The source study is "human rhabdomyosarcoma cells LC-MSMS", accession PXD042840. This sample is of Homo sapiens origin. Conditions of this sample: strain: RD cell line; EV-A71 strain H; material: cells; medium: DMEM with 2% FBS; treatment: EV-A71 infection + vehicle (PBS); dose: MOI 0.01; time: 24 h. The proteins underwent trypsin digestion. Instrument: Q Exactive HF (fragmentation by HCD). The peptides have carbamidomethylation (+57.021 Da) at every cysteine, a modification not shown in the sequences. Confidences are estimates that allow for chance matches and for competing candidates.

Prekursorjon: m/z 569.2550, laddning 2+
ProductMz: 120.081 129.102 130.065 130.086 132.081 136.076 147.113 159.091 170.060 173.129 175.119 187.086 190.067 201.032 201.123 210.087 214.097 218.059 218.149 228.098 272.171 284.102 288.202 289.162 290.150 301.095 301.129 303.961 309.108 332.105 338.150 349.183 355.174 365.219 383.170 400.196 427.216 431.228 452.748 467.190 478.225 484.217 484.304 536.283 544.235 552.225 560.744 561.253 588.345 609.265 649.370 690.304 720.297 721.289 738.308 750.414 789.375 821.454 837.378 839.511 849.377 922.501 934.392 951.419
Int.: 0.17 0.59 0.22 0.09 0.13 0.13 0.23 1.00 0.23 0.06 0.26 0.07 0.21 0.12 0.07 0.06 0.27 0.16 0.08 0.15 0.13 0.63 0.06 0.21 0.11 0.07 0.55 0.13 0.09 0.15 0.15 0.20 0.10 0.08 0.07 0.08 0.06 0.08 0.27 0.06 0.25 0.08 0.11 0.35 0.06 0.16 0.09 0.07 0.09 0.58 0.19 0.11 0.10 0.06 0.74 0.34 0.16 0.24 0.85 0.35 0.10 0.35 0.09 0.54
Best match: WNVEMESSR
Confidence in the match: 99%
Modifications: none
Molecular formula: C47H72N14O17S
Calculated monoisotopic mass: 1136.4921 Da
Precursor error: +3.0 ppm
Explained intensity: 44%
Source protein: Protein IWS1 homolog (IWS1, Q96ST2)
Neutral mass: 1136.495 Da
Fragment matches: 159.091: immonium W, 837.378: y7, 738.308: y6, 284.102: b2-NH3, 609.265: y5, 301.129: b2, 951.419: y8, 175.119: y1, 478.225: y4, 349.183: y3, 720.297: y6-H2O, 934.392: y8-NH3, 560.744: precursor-NH3++, 400.196: b3, 383.170: b3-NH3